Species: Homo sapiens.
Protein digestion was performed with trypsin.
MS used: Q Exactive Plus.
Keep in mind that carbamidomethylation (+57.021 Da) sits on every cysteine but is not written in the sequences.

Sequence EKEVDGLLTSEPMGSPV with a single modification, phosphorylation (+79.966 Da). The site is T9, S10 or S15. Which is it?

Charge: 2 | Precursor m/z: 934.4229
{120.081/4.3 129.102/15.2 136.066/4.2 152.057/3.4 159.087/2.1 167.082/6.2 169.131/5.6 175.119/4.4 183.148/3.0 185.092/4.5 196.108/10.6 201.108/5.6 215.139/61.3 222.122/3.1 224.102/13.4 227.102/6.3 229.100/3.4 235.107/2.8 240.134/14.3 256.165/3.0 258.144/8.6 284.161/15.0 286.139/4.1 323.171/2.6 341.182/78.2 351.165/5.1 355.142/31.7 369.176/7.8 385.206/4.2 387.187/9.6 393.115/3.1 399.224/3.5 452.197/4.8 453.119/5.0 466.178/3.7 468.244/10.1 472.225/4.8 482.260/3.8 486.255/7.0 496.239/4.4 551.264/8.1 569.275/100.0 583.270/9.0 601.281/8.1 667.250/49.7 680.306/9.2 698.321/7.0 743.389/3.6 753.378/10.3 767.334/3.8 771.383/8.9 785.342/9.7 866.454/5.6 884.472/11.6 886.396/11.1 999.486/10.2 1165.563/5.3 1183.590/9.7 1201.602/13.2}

Judged by y6 at 667.250 and b11 at 1201.602, the fit is to S15 and not to S10. Supporting ion data: y6 at 667.250 and b11 at 1201.602. Fit: S15, not T9. The modified site is S15, giving EKEVDGLLTSEPMGS(ph)PV.

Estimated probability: 99%
Labelled peaks:
215.139,y2
667.250,y6
258.144,b2
387.187,b3
486.255,b4
601.281,b5
771.383,b7
884.472,b8
1201.602,b11
284.161,y3-H3PO4
341.182,y4-H3PO4
472.225,y5-H3PO4
569.275,y6-H3PO4
698.321,y7-H3PO4
785.342,y8-H3PO4
886.396,y9-H3PO4
999.486,y10-H3PO4
240.134,b2-H2O
369.176,b3-H2O
468.244,b4-H2O
583.270,b5-H2O
753.378,b7-H2O
866.454,b8-H2O
1183.590,b11-H2O
743.389,a7
227.102,internal-EP
229.100,internal-PM
286.139,internal-DGL
385.206,internal-VDGL
399.224,internal-DGLL
453.119,internal-PMGS(ph)